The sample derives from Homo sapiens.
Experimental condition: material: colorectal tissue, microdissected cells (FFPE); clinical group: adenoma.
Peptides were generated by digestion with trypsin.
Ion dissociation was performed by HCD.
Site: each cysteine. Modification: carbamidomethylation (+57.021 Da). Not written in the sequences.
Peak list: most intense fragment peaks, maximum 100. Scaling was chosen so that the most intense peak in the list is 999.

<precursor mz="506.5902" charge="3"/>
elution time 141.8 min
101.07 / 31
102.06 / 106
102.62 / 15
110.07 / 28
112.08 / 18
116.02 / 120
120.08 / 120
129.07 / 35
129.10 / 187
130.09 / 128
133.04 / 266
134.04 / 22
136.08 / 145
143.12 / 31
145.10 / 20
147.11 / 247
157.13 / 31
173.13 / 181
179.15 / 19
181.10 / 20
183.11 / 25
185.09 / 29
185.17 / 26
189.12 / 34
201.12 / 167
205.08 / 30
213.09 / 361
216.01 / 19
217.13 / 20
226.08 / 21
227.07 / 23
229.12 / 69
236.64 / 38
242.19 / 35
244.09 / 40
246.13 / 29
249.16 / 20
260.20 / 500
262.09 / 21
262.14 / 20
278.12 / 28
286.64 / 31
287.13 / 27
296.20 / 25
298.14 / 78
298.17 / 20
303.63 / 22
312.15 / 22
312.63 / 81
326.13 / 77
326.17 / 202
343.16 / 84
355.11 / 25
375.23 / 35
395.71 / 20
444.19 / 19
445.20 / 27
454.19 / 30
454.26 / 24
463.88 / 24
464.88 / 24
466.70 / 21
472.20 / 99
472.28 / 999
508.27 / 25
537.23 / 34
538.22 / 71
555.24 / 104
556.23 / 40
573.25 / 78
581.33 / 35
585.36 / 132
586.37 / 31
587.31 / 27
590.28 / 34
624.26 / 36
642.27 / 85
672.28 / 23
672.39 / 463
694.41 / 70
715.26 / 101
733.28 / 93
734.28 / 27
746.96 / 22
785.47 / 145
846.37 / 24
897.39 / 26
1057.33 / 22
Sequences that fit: {"QDVETCLSIPDIK": "confident"}
Chemical formula: C64H108N16O24S
Theoretical neutral mass: 1516.7443 Da
Error: +2.9 ppm
Share of listed intensity explained: 73%
Bonds covered: 11 of 12
Order taken from the database: Q1-D2
Annotated peaks:
- 147.11: y1
- 260.20: y2
- 375.23: y3
- 472.28: y4
- 236.64: y4 2+
- 585.36: y5
- 672.39: y6
- 785.47: y7
- 244.09: b2
- 343.16: b3
- 472.20: b4
- 573.25: b5
- 733.28: b6
- 846.37: b7
- 129.10: y1-H2O
- 130.09: y1-NH3
- 242.19: y2-H2O
- 226.08: b2-H2O
- 227.07: b2-NH3
- 326.13: b3-NH3
- 454.19: b4-H2O
- 555.24: b5-H2O
- 715.26: b6-H2O
- 101.07: a1
- 173.13: int LS-CO
- 183.11: int LS-H2O
- 185.09: int PD-CO
- 201.12: int LS
- 213.09: int PD
- 229.12: int VE
- 262.09: int TC
- 326.17: int IPD
- 445.20: int DVET
- 102.06: imm(E)
- 133.04: imm(C(cam))
- 134.04: imm(C(cam)) iso1